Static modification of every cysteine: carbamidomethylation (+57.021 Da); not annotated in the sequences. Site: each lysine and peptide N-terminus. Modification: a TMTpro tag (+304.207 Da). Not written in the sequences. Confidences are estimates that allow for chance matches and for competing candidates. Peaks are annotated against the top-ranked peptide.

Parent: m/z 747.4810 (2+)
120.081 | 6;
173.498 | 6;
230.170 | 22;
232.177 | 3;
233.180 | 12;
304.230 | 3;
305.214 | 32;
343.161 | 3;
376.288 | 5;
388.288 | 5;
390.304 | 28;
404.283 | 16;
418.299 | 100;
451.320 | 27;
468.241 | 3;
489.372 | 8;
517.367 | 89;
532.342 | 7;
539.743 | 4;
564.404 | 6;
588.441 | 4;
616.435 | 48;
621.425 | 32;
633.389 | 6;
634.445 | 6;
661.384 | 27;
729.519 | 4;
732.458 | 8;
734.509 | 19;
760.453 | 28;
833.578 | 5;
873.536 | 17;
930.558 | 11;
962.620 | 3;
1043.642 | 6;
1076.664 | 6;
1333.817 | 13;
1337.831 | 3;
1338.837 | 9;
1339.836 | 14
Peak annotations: y1 451.320 | y2 564.404 | y3 621.425 | y4 734.509 | y5 833.578 | y6 962.620 | y7 1076.664 | b1 418.299 | b2 532.342 | b3 661.384 | b4 760.453 | b5 873.536 | b6 930.558 | b7 1043.642 | a1 390.304 | a3 633.389 | a4 732.458 | internal-NEV 343.161 | tag ion 305.214
What it could be:
#1 LNEVIGLK, probability 99%
PTMs: only the fixed ones
Precursor mass error: +0.0 ppm
Explained intensity: 56%
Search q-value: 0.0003
Protein match: BAI1-associated protein 3 (Baiap3, A0ABK0LCH6)
Protein positions: 272-279
Neutral mass: 1492.947 Da
Residues whose order the peaks leave open: none

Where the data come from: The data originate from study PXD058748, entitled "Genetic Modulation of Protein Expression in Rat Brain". The sample under study is from Rattus norvegicus. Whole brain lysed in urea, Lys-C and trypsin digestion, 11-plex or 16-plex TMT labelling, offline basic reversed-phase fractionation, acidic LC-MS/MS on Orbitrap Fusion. Recorded for this sample: material: whole brain. Peptides were generated by digestion with trypsin. MS instrument: Orbitrap Fusion | fragmentation: HCD.